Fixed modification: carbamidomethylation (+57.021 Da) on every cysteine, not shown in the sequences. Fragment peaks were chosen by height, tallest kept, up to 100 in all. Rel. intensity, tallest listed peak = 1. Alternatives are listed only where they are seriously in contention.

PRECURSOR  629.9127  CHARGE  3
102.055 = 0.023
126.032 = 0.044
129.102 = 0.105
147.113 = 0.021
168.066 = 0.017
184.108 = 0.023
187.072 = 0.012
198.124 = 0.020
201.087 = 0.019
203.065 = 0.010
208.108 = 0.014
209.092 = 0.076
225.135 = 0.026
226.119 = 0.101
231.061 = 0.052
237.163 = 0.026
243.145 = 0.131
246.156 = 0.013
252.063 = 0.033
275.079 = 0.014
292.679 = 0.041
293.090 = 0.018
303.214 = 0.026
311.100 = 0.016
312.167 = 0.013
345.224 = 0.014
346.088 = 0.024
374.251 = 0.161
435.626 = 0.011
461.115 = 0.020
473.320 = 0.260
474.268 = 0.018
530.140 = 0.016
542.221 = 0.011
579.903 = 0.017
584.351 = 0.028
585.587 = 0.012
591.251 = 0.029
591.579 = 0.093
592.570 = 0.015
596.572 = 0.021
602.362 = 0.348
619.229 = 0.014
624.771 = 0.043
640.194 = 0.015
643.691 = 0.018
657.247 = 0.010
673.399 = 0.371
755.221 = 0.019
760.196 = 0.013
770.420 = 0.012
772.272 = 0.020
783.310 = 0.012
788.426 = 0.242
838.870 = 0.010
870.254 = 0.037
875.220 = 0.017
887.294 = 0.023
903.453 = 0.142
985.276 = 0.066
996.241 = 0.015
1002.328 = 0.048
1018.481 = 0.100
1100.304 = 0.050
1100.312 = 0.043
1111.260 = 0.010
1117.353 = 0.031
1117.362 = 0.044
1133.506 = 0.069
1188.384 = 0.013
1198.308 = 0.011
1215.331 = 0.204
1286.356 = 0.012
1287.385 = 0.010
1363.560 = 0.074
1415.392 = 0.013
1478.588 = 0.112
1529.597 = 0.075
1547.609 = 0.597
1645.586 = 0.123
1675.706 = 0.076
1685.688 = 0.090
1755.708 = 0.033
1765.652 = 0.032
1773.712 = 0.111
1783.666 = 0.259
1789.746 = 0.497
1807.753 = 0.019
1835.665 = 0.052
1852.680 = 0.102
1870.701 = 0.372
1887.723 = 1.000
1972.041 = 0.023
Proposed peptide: NKS[Phospho]DDDDDDDAEVARK, 99%
Molecular formula: C69H111N22O38P
Monoisotopic mass: 1886.7167 Da
Matched intensity: 68%
Backbone bonds with an ion: 14 of 15
Protein: DM2 domain-containing protein (A0A913Y104)
Fragment matches:
147.113,y1+
303.214,y2+
374.251,y3+
473.320,y4+
237.163,y4++
602.362,y5+
673.399,y6+
788.426,y7+
903.453,y8+
1018.481,y9+
1133.506,y10+
624.771,y11++
1363.560,y12+
1478.588,y13+
1645.586,y14+
243.145,b2+
640.194,b5+
755.221,b6+
870.254,b7+
435.626,b7++
985.276,b8+
1100.304,b9+
1215.331,b10+
643.691,b11++
129.102,y1-H2O+
584.351,y5-H2O+
292.679,y5-H2O++
770.420,y7-H2O+
1547.609,y14-H3PO4+
1675.706,y15-H3PO4+
225.135,b2-H2O+
226.119,b2-NH3+
312.167,b3-H3PO4+
542.221,b5-H3PO4+
657.247,b6-H3PO4+
772.272,b7-H3PO4+
887.294,b8-H3PO4+
1002.328,b9-H3PO4+
1117.353,b10-H3PO4+
1198.308,b10-NH3+
1188.384,b11-H3PO4+
1887.723,precursor+
187.072,int DA
201.087,int AE
203.065,int DD-CO
231.061,int DD
346.088,int DDD
461.115,int DDDD
102.055,immonium E

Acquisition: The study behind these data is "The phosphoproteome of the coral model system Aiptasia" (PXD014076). Sample origin: Exaiptasia diaphana. Conditions of this sample: material: whole anemones; extract: TiO2 phosphopeptide enrichment after high pH fractionation. The proteins were cleaved with trypsin. Fragments with a clear isotope pattern were recalculated as singly charged ions.